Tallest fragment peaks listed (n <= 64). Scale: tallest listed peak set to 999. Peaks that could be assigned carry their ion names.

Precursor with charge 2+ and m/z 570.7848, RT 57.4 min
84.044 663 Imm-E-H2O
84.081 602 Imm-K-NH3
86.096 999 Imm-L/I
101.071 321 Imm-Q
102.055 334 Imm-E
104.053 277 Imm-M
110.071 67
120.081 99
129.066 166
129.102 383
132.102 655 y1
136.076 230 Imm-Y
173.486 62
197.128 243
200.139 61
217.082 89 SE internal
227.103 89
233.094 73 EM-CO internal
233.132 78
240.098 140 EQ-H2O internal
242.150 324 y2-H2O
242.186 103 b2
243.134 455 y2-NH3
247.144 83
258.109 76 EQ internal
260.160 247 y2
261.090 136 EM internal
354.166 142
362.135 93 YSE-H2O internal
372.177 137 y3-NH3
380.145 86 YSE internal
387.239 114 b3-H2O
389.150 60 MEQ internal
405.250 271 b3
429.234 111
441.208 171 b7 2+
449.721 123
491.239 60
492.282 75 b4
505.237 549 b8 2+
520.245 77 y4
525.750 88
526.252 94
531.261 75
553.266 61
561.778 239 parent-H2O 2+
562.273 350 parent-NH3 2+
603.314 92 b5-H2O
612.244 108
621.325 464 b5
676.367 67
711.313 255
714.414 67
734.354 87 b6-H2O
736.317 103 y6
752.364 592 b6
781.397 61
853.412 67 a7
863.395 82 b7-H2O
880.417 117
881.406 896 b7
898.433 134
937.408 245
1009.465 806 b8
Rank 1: KLYSEMEQL [secure, 99%]
Mods: none
Explained intensity: 78%
Protein: SHC SH2 domain-binding protein 1 (SHCBP1, Q8NEM2)
Taxon: Homo sapiens
Order not fixed by the main ion series: K1-L2

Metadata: Organism: Homo sapiens. Sample details: run type: fraction series; strain: SK-N-MC expressing HLA-A*02:01; material: cells; health: Ewing sarcoma; treatment: interferon gamma; dose: 100 IU/mL; time: 24 h; extract: HLA class I peptides (bb7.2 immunoprecipitation); fraction: 10. Data were acquired on peptides that had not been treated with a protease. Mass spectrometer Orbitrap Fusion, fragmentation HCD.